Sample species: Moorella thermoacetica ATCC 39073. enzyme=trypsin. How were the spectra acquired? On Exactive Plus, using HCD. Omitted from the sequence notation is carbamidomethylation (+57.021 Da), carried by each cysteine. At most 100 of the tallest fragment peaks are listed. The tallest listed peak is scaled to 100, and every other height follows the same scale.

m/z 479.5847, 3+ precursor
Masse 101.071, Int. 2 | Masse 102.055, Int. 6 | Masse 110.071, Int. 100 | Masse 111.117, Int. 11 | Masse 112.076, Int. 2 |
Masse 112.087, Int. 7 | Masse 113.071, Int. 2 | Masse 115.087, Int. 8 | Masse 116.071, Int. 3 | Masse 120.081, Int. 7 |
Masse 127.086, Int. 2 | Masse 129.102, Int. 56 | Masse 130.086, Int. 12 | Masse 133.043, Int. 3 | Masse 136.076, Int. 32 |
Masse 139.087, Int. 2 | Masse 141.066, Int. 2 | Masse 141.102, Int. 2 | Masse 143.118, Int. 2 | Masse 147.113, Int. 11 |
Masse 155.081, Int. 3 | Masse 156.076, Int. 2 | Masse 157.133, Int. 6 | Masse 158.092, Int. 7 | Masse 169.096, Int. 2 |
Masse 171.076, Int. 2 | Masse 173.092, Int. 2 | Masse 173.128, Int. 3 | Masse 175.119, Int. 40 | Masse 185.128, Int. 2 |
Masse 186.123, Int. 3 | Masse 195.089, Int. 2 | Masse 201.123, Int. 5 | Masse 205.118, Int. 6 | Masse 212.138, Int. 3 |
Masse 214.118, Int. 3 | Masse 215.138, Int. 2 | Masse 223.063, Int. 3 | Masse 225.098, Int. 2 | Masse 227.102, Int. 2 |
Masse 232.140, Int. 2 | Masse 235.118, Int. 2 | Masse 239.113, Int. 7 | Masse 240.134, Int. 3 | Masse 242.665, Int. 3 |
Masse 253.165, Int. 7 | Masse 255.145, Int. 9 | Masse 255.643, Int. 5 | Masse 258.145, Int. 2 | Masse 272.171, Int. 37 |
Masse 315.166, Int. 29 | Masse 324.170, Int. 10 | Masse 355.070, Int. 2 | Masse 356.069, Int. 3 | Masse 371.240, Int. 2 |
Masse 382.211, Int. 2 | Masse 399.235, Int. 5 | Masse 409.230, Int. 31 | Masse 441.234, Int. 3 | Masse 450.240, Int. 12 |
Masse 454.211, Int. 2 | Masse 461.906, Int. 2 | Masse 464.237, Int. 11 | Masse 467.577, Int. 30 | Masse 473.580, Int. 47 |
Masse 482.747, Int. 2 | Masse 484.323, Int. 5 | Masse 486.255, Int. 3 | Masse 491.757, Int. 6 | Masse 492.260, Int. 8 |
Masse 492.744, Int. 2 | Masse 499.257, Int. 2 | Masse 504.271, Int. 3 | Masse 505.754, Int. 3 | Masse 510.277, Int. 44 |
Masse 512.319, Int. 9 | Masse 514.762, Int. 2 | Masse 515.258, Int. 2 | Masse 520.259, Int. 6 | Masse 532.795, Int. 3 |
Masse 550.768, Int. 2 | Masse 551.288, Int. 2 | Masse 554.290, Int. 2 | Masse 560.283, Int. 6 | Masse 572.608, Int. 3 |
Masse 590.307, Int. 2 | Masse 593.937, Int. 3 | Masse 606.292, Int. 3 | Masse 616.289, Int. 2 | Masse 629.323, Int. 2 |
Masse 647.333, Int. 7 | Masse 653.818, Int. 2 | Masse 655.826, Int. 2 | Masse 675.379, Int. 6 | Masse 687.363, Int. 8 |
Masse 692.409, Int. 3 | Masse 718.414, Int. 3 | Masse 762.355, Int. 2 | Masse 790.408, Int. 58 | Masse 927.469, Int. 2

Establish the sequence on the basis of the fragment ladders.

Neutral mass 1435.732 Da (precursor m/z 479.5847, 3+).

Start at 19.018 (water plus a proton) and follow the y series from the C-terminus:
y1 175.119: +156.101 = R
y2 272.171: +97.052 = P
y3 409.230: +137.059 = H
y4 510.277: +101.047 = T
y5 647.333: +137.056 = H
y6 762.355: +115.022 = D
From the last y ion to the whole peptide (MH+): 674.38 = a gap (residues unknown)

b ladder, read from the N-terminal end, beginning with a proton (1.007):
b(n) 399.235: +398.228 = a gap (residues unknown)
b(n) 512.319: +113.084 = L/I
b(n) 675.379: +163.060 = Y
b(n) 790.408: +115.029 = D
b(n) 927.469: +137.061 = H

Putting the steps together: [398.228 Da]LYDHTHPR. This is not a full sequence. I and L are not distinguished.

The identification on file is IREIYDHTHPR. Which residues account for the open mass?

The gap of 398.228 is IRE, calculated 398.228.
The peptide's calculated mass is 1435.732 Da.

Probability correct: 99%
Fragment ions: 175.119: y1 | 272.171: y2 | 409.230: y3 | 205.118: y3²⁺ | 510.277: y4 | 255.643: y4²⁺ | 647.333: y5 | 324.170: y5²⁺ | 762.355: y6 | 399.235: b3 | 512.319: b4 | 675.379: b5 | 790.408: b6 | 927.469: b7 | 464.237: b7²⁺ | 514.762: b8²⁺ | 158.092: y1-NH3 | 255.145: y2-NH3 | 629.323: y5-H2O | 315.166: y5-H2O²⁺ | 454.211: y7-H2O²⁺ | 653.818: y10-NH3²⁺ | 253.165: b2-NH3 | 127.086: b2-NH3²⁺ | 382.211: b3-NH3 | 505.754: b8-H2O²⁺ | 371.240: a3 | 484.323: a4 | 473.580: p-H2O³⁺ | 235.118: int. HP | 239.113: int. HT | 102.055: immonium E | 110.071: immonium H | 112.087: immonium R-NH3 | 136.076: immonium Y